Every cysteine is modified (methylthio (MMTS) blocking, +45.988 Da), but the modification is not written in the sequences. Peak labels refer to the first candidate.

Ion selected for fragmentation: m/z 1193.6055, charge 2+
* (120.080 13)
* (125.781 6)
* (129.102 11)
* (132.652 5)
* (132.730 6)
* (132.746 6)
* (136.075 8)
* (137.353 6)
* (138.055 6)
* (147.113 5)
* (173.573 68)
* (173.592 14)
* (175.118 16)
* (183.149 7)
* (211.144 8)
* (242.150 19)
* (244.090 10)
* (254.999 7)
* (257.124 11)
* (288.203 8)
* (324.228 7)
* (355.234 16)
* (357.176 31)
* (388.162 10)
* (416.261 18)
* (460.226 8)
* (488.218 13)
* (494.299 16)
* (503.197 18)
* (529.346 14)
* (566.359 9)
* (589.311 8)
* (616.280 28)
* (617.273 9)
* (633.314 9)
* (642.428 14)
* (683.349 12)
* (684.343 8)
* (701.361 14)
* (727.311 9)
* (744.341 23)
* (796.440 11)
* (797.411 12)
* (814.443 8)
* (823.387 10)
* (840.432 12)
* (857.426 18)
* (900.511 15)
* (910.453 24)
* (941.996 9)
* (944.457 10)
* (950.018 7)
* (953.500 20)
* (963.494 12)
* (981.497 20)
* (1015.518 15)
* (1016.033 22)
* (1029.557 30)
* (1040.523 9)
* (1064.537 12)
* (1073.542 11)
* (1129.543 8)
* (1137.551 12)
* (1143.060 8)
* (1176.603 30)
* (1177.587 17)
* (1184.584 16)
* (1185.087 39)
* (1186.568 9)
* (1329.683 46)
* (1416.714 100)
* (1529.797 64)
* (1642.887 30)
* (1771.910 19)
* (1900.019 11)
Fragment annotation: y1 175.118 | y2 288.203 | y3 416.261 | y4 529.346 | y5 642.428 | y7 900.511 | y8 1029.557 | y10 1329.683 | y11 1416.714 | y12 1529.797 | y13 1642.887 | y15 2+ 950.018 | y16 2+ 1015.518 | b2 242.150 | b3 357.176 | b4 488.218 | b5 616.280 | b6 744.341 | b7 857.426 | y17-NH3 2+ 1064.537 | b6-NH3 727.311 | b9-NH3 1040.523 | b10-H2O 1176.603 | a4 460.226 | prec-H2O 2+ 1184.584 | prec-NH3 2+ 1185.087 | int QQ 257.124 | int QII 355.234 | int MQQ 388.162 | imm. Y 136.075
Peptide call: LQDMQQIISHYEEELIQLR
Assignment confidence: 99%
Formula: C104H168N28O34S; Calculated mass: 2385.1998 Da; Bond coverage: 15 of 18; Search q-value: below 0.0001; Protein's organism: Mus musculus; Precursor neutral mass: 2385.196 Da; Order not shown by the fragments: L1-Q2, H10-Y11

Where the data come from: The sample was taken from Mus musculus. The sample: material: lacrimal gland; strain: BALB/c; health: healthy control; time: 38 weeks of age; extract: urea lysate, S-Trap tryptic digest. The digestion used trypsin. Fragment spectra were generated by HCD and measured on Orbitrap Fusion ETD.